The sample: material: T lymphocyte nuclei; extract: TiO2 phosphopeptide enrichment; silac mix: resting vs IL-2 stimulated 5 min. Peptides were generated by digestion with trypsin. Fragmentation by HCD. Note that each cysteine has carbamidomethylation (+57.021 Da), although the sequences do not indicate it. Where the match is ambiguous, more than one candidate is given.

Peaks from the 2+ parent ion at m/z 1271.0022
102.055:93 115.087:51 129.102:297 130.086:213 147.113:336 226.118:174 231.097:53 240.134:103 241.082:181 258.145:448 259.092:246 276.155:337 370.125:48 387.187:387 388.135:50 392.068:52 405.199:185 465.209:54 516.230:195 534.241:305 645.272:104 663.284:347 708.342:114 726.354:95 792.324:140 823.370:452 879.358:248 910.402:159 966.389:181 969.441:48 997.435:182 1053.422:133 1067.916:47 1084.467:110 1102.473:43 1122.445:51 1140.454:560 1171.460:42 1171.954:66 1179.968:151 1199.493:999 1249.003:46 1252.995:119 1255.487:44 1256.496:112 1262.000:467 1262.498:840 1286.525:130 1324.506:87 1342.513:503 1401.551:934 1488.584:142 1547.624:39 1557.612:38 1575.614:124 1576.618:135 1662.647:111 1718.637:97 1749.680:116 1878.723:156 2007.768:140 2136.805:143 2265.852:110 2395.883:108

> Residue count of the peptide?
The peptide has 24 residues.

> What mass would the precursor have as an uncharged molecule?
That works out to 2539.990 Da: (m/z − 1.00728) × 2.

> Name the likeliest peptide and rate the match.
1. [Gln->pyro-Glu]-QAPQGSRDSSSDSDSSSSEEEEEK 99%

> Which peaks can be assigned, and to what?
b12+ = 1199.493 | b14+ = 1401.551 | parent-NH3++ = 1262.498 | y10+ = 1140.454 | y12+ = 1342.513 | parent-H2O++ = 1262.000 | b8+ = 823.370 | y2-H2O+ = 258.145 | y3-H2O+ = 387.187 | y5+ = 663.284 | y2+ = 276.155 | y1+ = 147.113 | y4+ = 534.241 | y1-H2O+ = 129.102 | y7+ = 879.358 | internal EE = 259.092 | y1-NH3+ = 130.086 | y4-H2O+ = 516.230 | y3+ = 405.199 | b10+ = 997.435 | y8+ = 966.389 | internal EE-H2O = 241.082 | internal PQ = 226.118 | b9+ = 910.402 | b19+ = 1878.723 | y22++ = 1179.968 | b21+ = 2136.805 | b15+ = 1488.584 | y6+ = 792.324 | b20+ = 2007.768 | b16+ iso1 = 1576.618 | y9+ = 1053.422 | b13+ = 1286.525 | b16+ = 1575.614 | b18+ = 1749.680 | b7+ = 708.342 | b17+ = 1662.647 | b11+ = 1084.467 | b22+ = 2265.852 | y5-H2O+ = 645.272 | y16+ = 1718.637 | Imm-E = 102.055 | y12-H2O+ = 1324.506 | y22-NH3++ iso1 = 1171.954 | b5+ = 465.209 | internal EE-CO = 231.097 | y10-H2O+ = 1122.445 | internal EEE = 388.135 | a10+ = 969.441 | internal EEE-H2O = 370.125 | y11+ = 1255.487 | y22-NH3++ = 1171.460 | a16+ = 1547.624 | b16-H2O+ = 1557.612

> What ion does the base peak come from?
The signal at m/z 1199.493 corresponds to b12+, namely the first 12 residues (QAPQGSRDSSSD), charge 1+.

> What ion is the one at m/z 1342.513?
m/z 1342.513 represents y12+, namely the last 12 residues (SDSSSSEEEEEK), charge 1+.

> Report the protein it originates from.
Nucleolar and coiled-body phosphoprotein 1 (NOLC1, Q14978), residues 461 to 484.